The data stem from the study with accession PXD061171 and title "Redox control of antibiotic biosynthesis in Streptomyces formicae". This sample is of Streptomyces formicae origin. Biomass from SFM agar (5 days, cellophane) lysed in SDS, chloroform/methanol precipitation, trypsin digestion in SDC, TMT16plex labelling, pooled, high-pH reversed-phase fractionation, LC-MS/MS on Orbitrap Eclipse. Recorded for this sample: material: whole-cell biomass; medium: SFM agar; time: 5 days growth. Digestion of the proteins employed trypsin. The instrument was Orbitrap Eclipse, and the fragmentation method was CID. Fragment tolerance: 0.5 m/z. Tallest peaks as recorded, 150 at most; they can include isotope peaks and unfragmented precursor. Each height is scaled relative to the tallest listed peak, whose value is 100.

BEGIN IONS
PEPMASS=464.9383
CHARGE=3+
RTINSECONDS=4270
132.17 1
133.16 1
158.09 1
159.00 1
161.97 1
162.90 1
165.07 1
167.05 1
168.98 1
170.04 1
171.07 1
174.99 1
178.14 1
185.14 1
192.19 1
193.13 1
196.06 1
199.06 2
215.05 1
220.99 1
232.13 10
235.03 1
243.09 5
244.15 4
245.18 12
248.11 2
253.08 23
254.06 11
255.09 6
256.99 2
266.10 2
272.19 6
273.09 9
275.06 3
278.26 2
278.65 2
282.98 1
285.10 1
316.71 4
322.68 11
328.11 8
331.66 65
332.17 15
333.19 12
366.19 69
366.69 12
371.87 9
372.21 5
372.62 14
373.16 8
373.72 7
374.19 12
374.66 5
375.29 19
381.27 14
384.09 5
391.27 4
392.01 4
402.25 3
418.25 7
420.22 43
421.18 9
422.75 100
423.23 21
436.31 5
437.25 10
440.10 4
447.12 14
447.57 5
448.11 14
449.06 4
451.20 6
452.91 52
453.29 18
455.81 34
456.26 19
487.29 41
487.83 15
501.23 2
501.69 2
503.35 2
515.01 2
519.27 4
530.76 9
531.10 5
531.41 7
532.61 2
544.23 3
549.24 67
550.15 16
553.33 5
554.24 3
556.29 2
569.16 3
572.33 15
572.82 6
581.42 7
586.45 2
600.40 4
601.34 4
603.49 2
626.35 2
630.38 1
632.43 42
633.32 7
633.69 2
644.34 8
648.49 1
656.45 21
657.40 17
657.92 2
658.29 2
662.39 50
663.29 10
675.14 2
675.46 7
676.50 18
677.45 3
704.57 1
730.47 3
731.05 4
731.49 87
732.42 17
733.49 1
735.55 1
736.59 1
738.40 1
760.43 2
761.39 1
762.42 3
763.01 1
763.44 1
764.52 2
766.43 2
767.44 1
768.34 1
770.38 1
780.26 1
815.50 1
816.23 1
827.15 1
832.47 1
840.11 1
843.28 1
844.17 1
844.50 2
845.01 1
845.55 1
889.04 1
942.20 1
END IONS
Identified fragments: 232.13 = y2 | 322.68 = y6-H2O++ | 331.66 = y6++ | 333.19 = y3 | 381.27 = y7++ | 402.25 = y4-H2O | 420.22 = y4 | 421.18 = y4 M+1 | 422.75 = b5++ | 487.29 = b6++ | 519.27 = b2 | 530.76 = b7++ | 549.24 = y5 | 550.15 = y5 M+1 | 572.33 = b8-H2O++ | 632.43 = b3 | 633.32 = b3 M+1 | 644.34 = y6-H2O | 662.39 = y6 | 663.29 = y6 M+1 | 731.49 = b4 | 732.42 = b4 M+1 | 844.50 = b5
Candidates:
- [+304.2071]-VDIVIESTGR (confidence 0.99)
Molecular formula: C54[13C]7H106N14[15N]2O20 | Monoisotopic mass: 1391.7945 Da | Intensity explained: 47% | Bonds covered: 7 of 9 | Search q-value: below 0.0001 | Source protein: NAD-dependent glyceraldehyde-3-phosphate dehydrogenase (KY5_7208, A0A291QL37) | Organism: Streptomyces formicae